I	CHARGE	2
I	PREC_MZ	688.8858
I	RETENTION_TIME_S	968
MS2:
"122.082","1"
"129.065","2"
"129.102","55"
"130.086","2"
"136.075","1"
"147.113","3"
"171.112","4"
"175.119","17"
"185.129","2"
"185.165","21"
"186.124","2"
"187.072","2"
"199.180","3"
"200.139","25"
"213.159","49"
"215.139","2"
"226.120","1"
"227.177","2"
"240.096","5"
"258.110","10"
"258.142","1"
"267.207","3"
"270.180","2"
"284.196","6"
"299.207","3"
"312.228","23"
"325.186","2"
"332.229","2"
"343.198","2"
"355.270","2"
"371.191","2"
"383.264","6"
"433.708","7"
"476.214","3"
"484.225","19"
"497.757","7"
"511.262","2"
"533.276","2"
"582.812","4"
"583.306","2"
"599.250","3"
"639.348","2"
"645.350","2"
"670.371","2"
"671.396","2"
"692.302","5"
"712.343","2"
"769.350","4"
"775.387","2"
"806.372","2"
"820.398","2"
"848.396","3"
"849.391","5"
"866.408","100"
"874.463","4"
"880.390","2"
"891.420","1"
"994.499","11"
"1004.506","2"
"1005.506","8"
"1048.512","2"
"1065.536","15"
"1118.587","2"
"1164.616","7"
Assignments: {"y1 +R": 175.119, "y4 +GHD": 484.225, "y5 +D": 599.250, "y6 +L": 712.343, "y7 +G": 769.350, "y8 +P": 866.408, "y8(2+)": 433.708, "y9 +K": 994.499, "y9(2+)": 497.757, "y10 +A": 1065.536, "y10(2+)": 533.276, "y11 +V": 1164.616, "y11(2+)": 582.812, "y12(2+) +L": 639.348, "b2 +VL": 213.159, "b3 +V": 312.228, "b4 +A": 383.264, "y8-18": 848.396, "y8-17": 849.391, "y10-17": 1048.512, "a2": 185.165, "a4": 355.270, "internal VA": 171.112, "internal AK": 200.139, "internal LVA": 284.196, "internal VAK": 299.207}
Suggested sequence: VLVAKPGLDGHDR (99%)
Mods: none
Formula: C60H101N19O18
Mass error: -0.1 ppm
Cleavages seen: 10 of 12
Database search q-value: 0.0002
Measured neutral mass: 1375.757 Da
Stretches of unproven order: G10-D12

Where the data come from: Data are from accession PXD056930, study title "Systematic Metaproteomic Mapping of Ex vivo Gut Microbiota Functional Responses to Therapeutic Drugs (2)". Recorded for this sample: organism: human gut metagenome; material: feces (ex vivo cultured gut microbiota). Digestion protease: trypsin. Which instrument and fragmentation? Orbitrap Exploris 480 and HCD.